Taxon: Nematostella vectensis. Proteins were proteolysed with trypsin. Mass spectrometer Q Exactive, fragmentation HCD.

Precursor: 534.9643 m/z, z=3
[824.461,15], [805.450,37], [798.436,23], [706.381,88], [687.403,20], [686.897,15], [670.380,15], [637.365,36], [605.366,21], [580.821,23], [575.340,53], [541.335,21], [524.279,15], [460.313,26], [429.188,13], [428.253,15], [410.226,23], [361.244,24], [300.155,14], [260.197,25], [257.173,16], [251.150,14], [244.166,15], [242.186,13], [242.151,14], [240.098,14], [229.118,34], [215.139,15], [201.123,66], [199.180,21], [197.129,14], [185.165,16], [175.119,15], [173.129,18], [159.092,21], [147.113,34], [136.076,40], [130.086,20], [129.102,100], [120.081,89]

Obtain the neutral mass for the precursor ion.
The m/z less the proton mass (1.00728), all multiplied by 3, is 1601.871 Da.

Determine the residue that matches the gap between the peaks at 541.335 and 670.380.
Gap 129.045: glutamate (E), residue mass 129.043.

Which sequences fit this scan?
{"LKDALEQVMDVTLK": "99%"}

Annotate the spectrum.
  129.102 y1-H2O
  130.086 y1-NH3
  147.113 y1
  242.186 b2
  260.197 y2
  300.155 internal DAL
  361.244 y3
  428.253 b4
  460.313 y4
  541.335 b5
  575.340 y5
  670.380 b6
  706.381 y6
  798.436 b7
  805.450 y7

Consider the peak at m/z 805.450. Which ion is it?
The signal at m/z 805.450 corresponds to y7, namely the last 7 residues (VMDVTLK), charge 1+.

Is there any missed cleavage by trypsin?
The chain stayed uncut after K2, which makes 1.